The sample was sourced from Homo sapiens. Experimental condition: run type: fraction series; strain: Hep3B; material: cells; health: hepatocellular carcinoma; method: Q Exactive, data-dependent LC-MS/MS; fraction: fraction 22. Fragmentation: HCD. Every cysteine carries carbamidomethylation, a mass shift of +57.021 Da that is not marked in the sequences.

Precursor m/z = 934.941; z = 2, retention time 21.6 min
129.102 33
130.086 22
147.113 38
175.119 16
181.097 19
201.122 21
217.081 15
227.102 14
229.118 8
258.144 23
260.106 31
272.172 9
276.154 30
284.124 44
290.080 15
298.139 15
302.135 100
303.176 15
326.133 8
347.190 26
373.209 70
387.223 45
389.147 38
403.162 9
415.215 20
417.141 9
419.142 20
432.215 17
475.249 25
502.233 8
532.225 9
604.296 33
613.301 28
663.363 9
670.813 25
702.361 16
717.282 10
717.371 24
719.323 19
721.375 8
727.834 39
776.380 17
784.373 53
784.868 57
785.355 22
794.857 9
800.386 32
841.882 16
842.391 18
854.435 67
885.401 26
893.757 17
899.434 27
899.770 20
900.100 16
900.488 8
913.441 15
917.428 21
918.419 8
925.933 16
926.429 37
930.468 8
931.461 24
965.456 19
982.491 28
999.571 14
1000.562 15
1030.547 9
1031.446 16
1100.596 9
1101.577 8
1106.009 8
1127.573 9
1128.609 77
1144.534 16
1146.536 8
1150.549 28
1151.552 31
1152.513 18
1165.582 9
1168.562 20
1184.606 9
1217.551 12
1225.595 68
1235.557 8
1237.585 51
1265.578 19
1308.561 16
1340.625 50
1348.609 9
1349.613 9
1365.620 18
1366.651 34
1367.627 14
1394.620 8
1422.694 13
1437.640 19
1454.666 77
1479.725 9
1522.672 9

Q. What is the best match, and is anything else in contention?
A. VSDINN(deam)GWQHLEQAEK
Chance of being right: 0.99

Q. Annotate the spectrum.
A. y1 +K = 147.113, y2 +E = 276.154, y3 +A = 347.190, y4 +Q = 475.249, y5 +E = 604.296, y6 +L = 717.371, y7 +H = 854.435, y8 +Q = 982.491, y9 +W = 1168.562, y10 +G = 1225.595, y10²⁺ = 613.301, y11 +N(deam) = 1340.625, y11²⁺ = 670.813, y12 +N = 1454.666, y12²⁺ = 727.834, y13²⁺ +I = 784.373, y14²⁺ +D = 841.882, y15²⁺ +S = 885.401, b3 +VSD = 302.135, b4 +I = 415.215, b10 = 1152.513, b11 +L = 1265.578, b12 +E = 1394.620, b13 +Q = 1522.672, y1-H2O = 129.102, y1-NH3 = 130.086, y2-H2O = 258.144, y8-NH3 = 965.456, y9-H2O = 1150.549, y9-NH3 = 1151.552, y12-NH3 = 1437.640, y12-NH3²⁺ = 719.323, b3-H2O = 284.124, a4 = 387.223, a11 = 1237.585, precursor-H2O²⁺ = 925.933, precursor-NH3²⁺ = 926.429, internal DI-CO = 201.122, internal DI = 229.118, y13²⁺+i = 784.868, y14²⁺+i = 842.391